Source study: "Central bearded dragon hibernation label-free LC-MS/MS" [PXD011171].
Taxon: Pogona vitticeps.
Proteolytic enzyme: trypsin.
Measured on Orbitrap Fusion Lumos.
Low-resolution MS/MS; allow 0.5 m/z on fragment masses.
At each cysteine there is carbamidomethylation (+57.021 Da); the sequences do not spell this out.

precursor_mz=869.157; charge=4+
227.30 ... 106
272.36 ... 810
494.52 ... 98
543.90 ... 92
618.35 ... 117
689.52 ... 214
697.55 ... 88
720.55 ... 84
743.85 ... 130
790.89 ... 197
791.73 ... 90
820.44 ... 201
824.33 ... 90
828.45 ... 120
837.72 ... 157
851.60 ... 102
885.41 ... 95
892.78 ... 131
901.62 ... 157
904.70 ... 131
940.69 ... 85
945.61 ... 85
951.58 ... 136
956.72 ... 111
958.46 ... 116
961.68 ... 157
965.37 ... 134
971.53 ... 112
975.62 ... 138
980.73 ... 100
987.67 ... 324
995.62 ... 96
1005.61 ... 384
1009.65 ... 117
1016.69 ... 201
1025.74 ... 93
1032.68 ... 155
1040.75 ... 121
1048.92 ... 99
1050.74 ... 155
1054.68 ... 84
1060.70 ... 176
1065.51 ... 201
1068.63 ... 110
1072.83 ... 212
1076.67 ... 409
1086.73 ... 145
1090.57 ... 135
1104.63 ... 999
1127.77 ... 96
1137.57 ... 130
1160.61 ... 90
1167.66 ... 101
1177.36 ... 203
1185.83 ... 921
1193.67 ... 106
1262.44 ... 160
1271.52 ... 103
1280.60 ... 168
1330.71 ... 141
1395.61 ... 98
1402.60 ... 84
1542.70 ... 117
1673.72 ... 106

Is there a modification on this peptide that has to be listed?
Negative.

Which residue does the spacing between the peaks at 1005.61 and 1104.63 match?
Observed difference: 99.02. Matching residue: valine (V). Residue mass: 99.07.

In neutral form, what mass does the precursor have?
Neutral mass: 3472.599 Da; formula: (m/z − 1.00728) × 4.

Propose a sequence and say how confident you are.
* GSQQYRALTVPELTQQMFDSKNMMAACDPR (98%)

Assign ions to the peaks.
y2 (272.36); y5 (618.35); y6 (689.52); y7 (820.44); y8 (951.58); y9 (1065.51); y10 (1193.67); y11 (1280.60); y12 (1395.61); y13 (1542.70); y14 (1673.72); y15++ (901.62); y18++ (1072.83); y20++ (1185.83); y20+++ (790.89); b6 (720.55); b9 (1005.61); b10 (1104.63); b12 (1330.71); b22++ (1262.44); b9-H2O (987.67); b10-H2O (1086.73); a10 (1076.67)

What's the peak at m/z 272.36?
The ion observed at m/z 272.36 is y2. It represents the last 2 residues (PR), charge 1+.

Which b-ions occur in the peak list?
b6, b9, b10, b12 and b22.

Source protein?
Tubulin beta chain (LOC110077097, A0A6J0TAD4), residues 277 to 306; the same sequence is also encoded elsewhere (other genes: 1).

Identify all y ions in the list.
y2, y5, y6, y7, y8, y9, y10, y11, y12, y13, y14, y15, y18 and y20.